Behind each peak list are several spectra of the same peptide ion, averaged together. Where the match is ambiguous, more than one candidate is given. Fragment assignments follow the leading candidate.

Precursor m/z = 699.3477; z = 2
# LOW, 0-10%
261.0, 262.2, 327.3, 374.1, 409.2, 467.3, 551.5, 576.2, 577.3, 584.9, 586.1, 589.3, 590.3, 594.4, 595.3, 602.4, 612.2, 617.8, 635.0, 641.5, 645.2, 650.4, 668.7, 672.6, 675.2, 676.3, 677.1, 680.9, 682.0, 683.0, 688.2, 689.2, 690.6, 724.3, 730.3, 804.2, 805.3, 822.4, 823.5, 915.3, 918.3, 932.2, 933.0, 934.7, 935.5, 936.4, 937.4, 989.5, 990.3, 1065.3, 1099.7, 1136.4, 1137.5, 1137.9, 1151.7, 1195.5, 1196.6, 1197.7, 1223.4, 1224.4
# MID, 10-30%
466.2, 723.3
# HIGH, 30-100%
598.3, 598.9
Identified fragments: y2+ 262.2, y3+ 409.2, y4+ 466.2, y5+ 594.4, y6+ 723.3, y7+ 822.4, y8+ 935.5, y10++ 598.3, b6+ 675.2, b8+ 932.2, b9+ 989.5, b10+ 1136.4, y4+ 13C 467.3, y5+ 13C 595.3, b6+ 13C 676.3, y6+ 13C 724.3, y7+ 13C 823.5, y8+ 13C 936.4, b10+ 13C 1137.5
Hits:
1) AMPYLVEQGFSR: 99%
Modifications: none; Elemental formula: C63H96N16O18S; Intensity explained: 57%; Bond coverage: 8 of 11; Species: Escherichia coli

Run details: Source species: Escherichia coli. Fragment ions were generated by CID. MS2 resolution: low (0.5 m/z tolerance).